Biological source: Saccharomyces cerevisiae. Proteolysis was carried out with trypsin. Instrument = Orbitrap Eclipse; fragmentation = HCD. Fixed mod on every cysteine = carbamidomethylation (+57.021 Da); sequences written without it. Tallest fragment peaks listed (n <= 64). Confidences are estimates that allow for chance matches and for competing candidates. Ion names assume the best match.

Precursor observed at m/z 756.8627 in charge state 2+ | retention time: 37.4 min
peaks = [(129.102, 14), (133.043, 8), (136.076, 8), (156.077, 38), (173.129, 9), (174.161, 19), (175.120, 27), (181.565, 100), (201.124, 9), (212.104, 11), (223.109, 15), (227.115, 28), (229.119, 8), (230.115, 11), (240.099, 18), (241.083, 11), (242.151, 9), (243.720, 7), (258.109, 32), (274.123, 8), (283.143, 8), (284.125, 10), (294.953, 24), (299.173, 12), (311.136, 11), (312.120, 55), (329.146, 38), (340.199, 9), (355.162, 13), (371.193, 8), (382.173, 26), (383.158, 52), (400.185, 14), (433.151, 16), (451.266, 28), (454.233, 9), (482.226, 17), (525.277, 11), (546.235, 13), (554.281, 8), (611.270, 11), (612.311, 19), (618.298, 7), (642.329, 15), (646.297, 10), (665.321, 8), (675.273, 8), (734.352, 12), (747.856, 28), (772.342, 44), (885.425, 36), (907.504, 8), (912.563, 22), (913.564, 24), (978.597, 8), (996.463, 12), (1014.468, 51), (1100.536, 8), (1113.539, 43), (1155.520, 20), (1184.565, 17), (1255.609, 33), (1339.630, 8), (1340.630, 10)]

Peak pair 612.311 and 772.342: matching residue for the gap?
The observed gap, 160.031, agrees with the residue mass of cysteine (C) with carbamidomethylation, 160.031.

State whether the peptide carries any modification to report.
None.

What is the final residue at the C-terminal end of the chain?
The residue is histidine (H).

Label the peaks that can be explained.
133.043 = imm C(cam), 156.077 = y1, 201.124 = int(VE-28), 227.115 = y2, 229.119 = int(VE), 230.115 = a2, 240.099 = b2-18, 241.083 = b2-17, 242.151 = int(QI), 258.109 = b2, 274.123 = int(IC), 299.173 = int(GQI), 311.136 = b3-18, 312.120 = b3-17, 329.146 = b3, 340.199 = y3, 371.193 = int(EAAV), 382.173 = b4-18, 383.158 = b4-17, 400.185 = b4, 433.151 = int(CSGQ), 482.226 = b5-17, 525.277 = y5, 611.270 = b6-17, 612.311 = y6, 747.856 = precursor-18^2, 772.342 = y7, 885.425 = y8, 996.463 = y9-18, 1014.468 = y9, 1113.539 = y10, 1155.520 = b11-18, 1184.565 = y11, 1255.609 = y12, 1339.630 = b13-18, 1340.630 = b13-17

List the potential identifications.
QEAAVEICSGQIAH
Reliability: confident, 99%

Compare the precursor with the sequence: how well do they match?
The calculated m/z is 756.8592, so the error is +4.6 ppm.

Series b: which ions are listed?
b2, b3 and b4.

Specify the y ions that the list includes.
y1, y2, y3, y5, y6, y7, y8, y9, y10, y11 and y12.

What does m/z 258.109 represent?
The m/z 258.109 peak is b2, meaning the first 2 residues (QE), charge 1+.